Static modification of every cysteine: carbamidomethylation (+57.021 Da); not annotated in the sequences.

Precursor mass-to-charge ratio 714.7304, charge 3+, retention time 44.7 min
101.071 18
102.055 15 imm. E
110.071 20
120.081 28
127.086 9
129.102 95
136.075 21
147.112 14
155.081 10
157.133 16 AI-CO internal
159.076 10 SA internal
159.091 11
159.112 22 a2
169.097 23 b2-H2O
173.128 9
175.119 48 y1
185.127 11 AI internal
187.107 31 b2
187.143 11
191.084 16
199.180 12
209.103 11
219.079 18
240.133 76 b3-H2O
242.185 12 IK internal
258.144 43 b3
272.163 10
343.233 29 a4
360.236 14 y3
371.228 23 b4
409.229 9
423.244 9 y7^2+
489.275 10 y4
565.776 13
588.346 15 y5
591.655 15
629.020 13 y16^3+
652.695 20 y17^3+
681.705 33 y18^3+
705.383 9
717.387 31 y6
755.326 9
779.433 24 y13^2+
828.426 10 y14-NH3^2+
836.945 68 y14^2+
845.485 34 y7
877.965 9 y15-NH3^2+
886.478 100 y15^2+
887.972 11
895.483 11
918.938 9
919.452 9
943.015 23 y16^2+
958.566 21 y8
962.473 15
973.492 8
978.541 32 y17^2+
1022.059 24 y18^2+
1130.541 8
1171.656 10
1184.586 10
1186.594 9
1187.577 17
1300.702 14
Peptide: VSAIVDEKENVIKEVEGKR (99%)
Modified residues: none | Chemical formula: C92H160N26O32 | Error: +0.1 ppm | Protein: Coiled-coil domain-containing protein 146 (CCDC146, Q8IYE0) | Location: 280-298 | Taxon: Homo sapiens | Precursor neutral mass: 2141.169 Da

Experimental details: Biological source: Homo sapiens. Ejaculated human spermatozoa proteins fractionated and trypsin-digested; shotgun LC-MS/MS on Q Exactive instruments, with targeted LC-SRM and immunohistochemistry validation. Proteolytic enzyme: trypsin. The fragmentation method was HCD.